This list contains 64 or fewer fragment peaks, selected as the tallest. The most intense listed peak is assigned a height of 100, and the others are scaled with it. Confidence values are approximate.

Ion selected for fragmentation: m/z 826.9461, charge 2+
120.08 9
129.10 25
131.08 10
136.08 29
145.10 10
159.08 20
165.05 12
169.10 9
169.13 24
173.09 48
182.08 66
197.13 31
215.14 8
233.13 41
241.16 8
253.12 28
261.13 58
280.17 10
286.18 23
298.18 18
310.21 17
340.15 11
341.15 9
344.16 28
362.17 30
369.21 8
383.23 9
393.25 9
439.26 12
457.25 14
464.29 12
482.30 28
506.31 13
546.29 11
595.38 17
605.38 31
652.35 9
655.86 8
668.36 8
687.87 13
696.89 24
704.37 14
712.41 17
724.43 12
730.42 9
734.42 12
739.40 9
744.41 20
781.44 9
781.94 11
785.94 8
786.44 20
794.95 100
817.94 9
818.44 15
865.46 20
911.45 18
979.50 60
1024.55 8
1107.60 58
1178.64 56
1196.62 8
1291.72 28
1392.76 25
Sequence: M[+15.9949]LTLAKNMEVRAIF (confidence 0.99)
Mods: oxidation on M1; Formula: C73H125N19O20S2; Monoisotopic mass: 1651.8790 Da; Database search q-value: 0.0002; Protein: 2',3'-cyclic-nucleotide 3'-phosphodiesterase (CNP, P09543); Position in protein: 381-394
Identified fragments: y4 506.31, y5 605.38, y6 734.42, y7 865.46, y8 979.50, y9 1107.60, y10 1178.64, y11 1291.72, y12 1392.76, y12^2 696.89, b2 261.13, b3 362.17, b5 546.29, b11^2 652.35, b12^2 687.87, b13^2 744.41, b2-CH4SO 197.13, b3-CH4SO 298.18, b3-H2O 344.16, b4-H2O 457.25, b5-CH4SO 482.30, a2 233.13, precursor-CH4SO^2 794.95, precursor-H2O^2 817.94, precursor-NH3^2 818.44, internal LT 215.14, internal TLA 286.18, Imm-F 120.08

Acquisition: The sample material stems from Homo sapiens. Sample details: material: prefrontal cortex, sarkosyl-insoluble filament extract; clinical group: FTLD-TDP type C; extract: sarkosyl-insoluble, chymotrypsin digest; fraction: 3. The protease used was chymotrypsin. Fragment spectra were generated by HCD and measured on Q Exactive Plus.